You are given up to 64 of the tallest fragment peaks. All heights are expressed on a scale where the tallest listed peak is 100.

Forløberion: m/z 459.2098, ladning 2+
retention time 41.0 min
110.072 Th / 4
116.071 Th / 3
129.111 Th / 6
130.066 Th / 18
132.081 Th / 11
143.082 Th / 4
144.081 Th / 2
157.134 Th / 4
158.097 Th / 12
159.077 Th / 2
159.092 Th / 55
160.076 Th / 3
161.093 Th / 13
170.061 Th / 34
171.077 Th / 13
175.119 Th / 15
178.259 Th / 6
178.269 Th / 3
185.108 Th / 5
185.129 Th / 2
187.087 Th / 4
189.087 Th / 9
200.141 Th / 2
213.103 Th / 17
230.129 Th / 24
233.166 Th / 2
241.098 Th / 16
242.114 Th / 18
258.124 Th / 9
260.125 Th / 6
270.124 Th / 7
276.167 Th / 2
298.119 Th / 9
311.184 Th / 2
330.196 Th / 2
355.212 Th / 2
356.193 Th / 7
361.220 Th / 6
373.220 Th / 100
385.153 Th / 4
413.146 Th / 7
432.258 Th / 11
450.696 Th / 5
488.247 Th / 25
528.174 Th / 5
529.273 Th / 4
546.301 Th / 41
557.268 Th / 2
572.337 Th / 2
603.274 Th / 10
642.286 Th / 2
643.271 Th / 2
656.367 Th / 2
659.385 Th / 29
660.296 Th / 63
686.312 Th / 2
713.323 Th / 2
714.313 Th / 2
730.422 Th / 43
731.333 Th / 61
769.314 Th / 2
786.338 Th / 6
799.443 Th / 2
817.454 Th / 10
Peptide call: WAGDDPTR, secure
Modified residues: none
Backbone bonds with an ion: 7 of 7
Taxon: Rhizobium etli
Neutral mass: 916.405 Da
Peak identities: 159.092 -> imm(W), 175.119 -> y1+, 230.129 -> a2+, 258.124 -> b2+, 276.167 -> y2+, 355.212 -> y3-H2O+, 356.193 -> y3-NH3+, 373.220 -> y3+, 450.696 -> prec-NH3++, 488.247 -> y4+, 603.274 -> y5+, 642.286 -> y6-H2O+, 643.271 -> y6-NH3+, 660.296 -> y6+, 713.323 -> y7-H2O+, 714.313 -> y7-NH3+, 731.333 -> y7+
Probable co-eluting peptide: TSALNASVR (2+, m/z 459.75): 189.087 -> b2+, 260.125 -> b3+, 361.220 -> y3+, 432.258 -> y4+, 546.301 -> y5+, 659.385 -> y6+, 730.422 -> y7+, 817.454 -> y8+

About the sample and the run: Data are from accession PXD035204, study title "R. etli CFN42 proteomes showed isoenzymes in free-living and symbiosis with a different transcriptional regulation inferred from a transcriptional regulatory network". This one is from Rhizobium etli CFN 42. The sample: strain: CFN42; material: free-living cells; setting: free-living culture; time: 6 h growth; medium: minimal medium with ammonium chloride and succinate. Digestion protease: trypsin. Spectra from LTQ, fragmentation method HCD.